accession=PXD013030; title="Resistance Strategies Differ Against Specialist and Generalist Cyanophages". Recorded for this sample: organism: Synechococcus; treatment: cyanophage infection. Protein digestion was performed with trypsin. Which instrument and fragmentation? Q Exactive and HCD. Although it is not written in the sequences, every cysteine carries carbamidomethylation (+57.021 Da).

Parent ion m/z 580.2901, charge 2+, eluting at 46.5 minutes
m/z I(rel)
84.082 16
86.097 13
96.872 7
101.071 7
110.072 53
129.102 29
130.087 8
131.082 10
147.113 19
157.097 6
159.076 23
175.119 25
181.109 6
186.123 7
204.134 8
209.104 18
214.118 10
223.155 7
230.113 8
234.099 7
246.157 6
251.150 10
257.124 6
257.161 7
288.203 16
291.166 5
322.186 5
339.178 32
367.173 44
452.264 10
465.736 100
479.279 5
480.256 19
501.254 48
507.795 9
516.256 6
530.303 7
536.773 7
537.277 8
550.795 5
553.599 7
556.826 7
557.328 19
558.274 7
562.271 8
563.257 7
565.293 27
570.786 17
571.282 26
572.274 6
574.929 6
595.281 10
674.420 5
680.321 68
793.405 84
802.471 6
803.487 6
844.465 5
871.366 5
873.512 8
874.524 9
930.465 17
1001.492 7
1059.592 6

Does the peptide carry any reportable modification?
No, none to report.

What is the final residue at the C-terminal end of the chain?
Arginine, written R.

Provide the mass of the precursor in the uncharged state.
Take the m/z, subtract 1.00728, multiply what remains by 2, and you get 1158.566 Da.

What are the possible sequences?
SAAHLDSTTTR, 0.99

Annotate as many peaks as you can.
| m/z | ion |
|---|---|
| 465.736 | y8²⁺ |
| 793.405 | y7 |
| 680.321 | y6 |
| 110.072 | H immonium |
| 501.254 | y9²⁺ |
| 367.173 | b4 |
| 339.178 | a4 |
| 565.293 | y5 |
| 571.282 | prec-H2O²⁺ |
| 175.119 | y1 |
| 159.076 | b2 |
| 480.256 | b5 |
| 209.104 | AH internal |
| 930.465 | y8 |
| 86.097 | L/I immonium |
| 452.264 | a5 |
| 131.082 | a2 |
| 595.281 | b6 |
| 251.150 | HL internal |
| 230.113 | b3 |
| 537.277 | y10²⁺ isotope |
| 536.773 | y10²⁺ |
| 1001.492 | y9 |
| 223.155 | HL-CO internal |
| 181.109 | AH-CO internal |
| 322.186 | AHL internal |